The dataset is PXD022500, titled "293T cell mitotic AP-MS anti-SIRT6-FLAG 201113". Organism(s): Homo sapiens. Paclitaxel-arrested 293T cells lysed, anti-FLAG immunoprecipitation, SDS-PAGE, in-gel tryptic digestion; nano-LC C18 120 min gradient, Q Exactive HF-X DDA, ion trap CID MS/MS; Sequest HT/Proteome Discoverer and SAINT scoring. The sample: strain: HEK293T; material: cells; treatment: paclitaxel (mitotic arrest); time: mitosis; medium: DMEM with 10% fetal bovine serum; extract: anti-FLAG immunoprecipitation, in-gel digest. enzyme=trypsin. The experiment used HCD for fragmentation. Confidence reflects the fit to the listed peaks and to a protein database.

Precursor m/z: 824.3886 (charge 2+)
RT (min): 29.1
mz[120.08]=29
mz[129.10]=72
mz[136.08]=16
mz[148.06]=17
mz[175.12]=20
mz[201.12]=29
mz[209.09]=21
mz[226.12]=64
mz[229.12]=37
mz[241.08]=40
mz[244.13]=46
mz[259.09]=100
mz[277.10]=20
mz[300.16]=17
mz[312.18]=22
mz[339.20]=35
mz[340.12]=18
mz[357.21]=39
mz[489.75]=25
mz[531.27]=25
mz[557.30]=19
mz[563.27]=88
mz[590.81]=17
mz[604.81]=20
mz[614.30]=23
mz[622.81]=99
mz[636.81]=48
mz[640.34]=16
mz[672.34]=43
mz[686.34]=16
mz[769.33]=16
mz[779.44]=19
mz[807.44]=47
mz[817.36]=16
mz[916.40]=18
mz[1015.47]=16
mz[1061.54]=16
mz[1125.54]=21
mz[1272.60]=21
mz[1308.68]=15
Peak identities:
| m/z | ion |
|---|---|
| 148.06 | y1 |
| 277.10 | y2 |
| 244.13 | b2 |
| 357.21 | b3 |
| 557.30 | b5 |
| 807.44 | b7 |
| 489.75 | b9++ |
| 1125.54 | b10 |
| 563.27 | b10++ |
| 1272.60 | b11 |
| 636.81 | b11++ |
| 686.34 | b12++ |
| 259.09 | y2-H2O |
| 226.12 | b2-H2O |
| 339.20 | b3-H2O |
| 1061.54 | b10-CH4SO |
| 779.44 | a7 |
| 201.12 | internal VE-CO |
| 229.12 | internal VE |
| 120.08 | imm F |
Plausible peptides:
#1 DKLAELHGNM(+15.99)FVEE (prob. 99%)
Mods: oxidation on M10
Monoisotopic mass: 1646.7610 Da
Source protein: NAD-dependent protein deacylase sirtuin-6 (SIRT6, Q8N6T7)
Residues: 127-140
Taxon: Homo sapiens
Observed mass: 1646.763 Da
Peptide ends: one end was not made by the enzyme